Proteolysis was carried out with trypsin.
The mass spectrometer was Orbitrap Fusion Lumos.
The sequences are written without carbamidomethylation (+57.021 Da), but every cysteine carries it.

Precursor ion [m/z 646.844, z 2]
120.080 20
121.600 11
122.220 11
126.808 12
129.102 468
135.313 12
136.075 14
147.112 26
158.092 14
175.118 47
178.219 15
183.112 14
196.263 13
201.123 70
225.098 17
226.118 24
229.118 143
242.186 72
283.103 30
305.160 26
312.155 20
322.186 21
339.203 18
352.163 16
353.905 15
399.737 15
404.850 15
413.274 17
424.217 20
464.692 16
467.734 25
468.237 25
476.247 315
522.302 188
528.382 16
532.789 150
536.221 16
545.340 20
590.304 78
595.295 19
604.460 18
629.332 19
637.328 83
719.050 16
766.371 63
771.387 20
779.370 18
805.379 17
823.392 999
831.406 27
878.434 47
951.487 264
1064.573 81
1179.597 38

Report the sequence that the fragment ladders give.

Since the precursor at m/z 646.844 has charge 2+, its neutral mass is 1291.673 Da.

y series, C-terminal end first, starting from the mass of water plus a proton (19.018):
y1 175.118: +156.100 = R
y2 322.186: +147.068 = F
y4 522.302: +200.116 = maybe L/I + S, or T + V; order not shown
y5 637.328: +115.026 = D
y6 766.371: +129.043 = E
y7 823.392: +57.021 = G
y8 951.487: +128.095 = K
y9 1064.573: +113.086 = L/I
y10 1179.597: +115.024 = D
MH+ - last y ion: 113.08 = L/I

b ions: N-terminus first, starting mass one proton (1.007):
b2 229.118: +228.111 = maybe D + L/I, or E + V, or M + P; order not shown
b? 771.387: +542.269 = unidentified residues

Reading, N- to C-terminus: LDLKGED<gap 200.116>FR (unresolved stretches are given as masses). L = Leu or Ile.

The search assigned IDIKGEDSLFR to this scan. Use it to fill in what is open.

200.116 = SL (calculated 200.116)
Calculated mass 1291.677 Da; observed 1291.673 Da.

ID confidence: confident
Identified fragments:
- imm F, 120.080
- y1-NH3, 158.092
- y1, 175.118
- a2, 201.123
- b2, 229.118
- internal-IK, 242.186
- y2-NH3, 305.160
- y2, 322.186
- y8-NH3^2+, 467.734
- y8-NH3^2+ isotope, 468.237
- y8^2+, 476.247
- y4, 522.302
- y9^2+, 532.789
- y10^2+, 590.304
- y5, 637.328
- y6, 766.371
- b7, 771.387
- y7-H2O, 805.379
- y7, 823.392
- y8, 951.487
- y9, 1064.573
- y10, 1179.597